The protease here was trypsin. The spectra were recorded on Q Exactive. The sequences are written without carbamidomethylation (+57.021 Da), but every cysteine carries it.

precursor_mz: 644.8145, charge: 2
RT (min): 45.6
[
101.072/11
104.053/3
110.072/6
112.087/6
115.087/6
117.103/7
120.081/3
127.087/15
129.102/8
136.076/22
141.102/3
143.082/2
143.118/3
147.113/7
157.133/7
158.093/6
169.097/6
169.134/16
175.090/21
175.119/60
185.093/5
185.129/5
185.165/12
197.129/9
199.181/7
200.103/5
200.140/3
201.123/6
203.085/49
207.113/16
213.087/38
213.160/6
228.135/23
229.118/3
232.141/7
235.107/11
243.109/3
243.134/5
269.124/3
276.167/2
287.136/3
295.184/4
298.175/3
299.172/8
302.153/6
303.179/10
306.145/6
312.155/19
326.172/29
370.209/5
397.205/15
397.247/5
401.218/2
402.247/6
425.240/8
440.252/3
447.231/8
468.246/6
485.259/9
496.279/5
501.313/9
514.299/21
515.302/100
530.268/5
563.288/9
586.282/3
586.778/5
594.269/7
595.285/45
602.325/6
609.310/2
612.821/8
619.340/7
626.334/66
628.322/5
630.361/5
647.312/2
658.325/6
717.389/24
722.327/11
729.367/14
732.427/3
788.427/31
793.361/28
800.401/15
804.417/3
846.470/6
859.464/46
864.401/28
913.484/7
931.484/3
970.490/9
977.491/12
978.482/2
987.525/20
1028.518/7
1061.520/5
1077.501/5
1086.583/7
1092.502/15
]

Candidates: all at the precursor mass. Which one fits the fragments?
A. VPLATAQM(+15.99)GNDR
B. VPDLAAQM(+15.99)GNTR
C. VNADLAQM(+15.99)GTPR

Choice B, VPDLAAQM(+15.99)GNTR.

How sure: high, 90%
Peak annotations:
m/z 175.119: y1
m/z 276.167: y2
m/z 447.231: y4
m/z 594.269: y5
m/z 722.327: y6
m/z 793.361: y7
m/z 864.401: y8
m/z 977.491: y9
m/z 1092.502: y10
m/z 595.285: y11^2
m/z 197.129: b2
m/z 312.155: b3
m/z 425.240: b4
m/z 496.279: b5
m/z 158.093: y1-17
m/z 530.268: y5-64
m/z 658.325: y6-64
m/z 729.367: y7-64
m/z 800.401: y8-64
m/z 913.484: y9-64
m/z 1028.518: y10-64
m/z 563.288: y11-64^2
m/z 586.282: y11-18^2
m/z 586.778: y11-17^2
m/z 169.134: a2
m/z 397.247: a4
m/z 612.821: prec-64^2
m/z 326.172: int. PDL
m/z 468.246: int. PDLAA
m/z 101.072: Q immonium
m/z 104.053: M immonium
m/z 112.087: R-17 immonium
Apparently also in the isolation window: AMVQAASEVVAGR, charge 2, m/z 644.84; its peaks: b2 203.085, y2 232.141, b3 302.153, y3 303.179, y4 402.247, y5 501.313, y6 630.361, y7 717.389, y8 788.427, y9 859.464, y10 987.525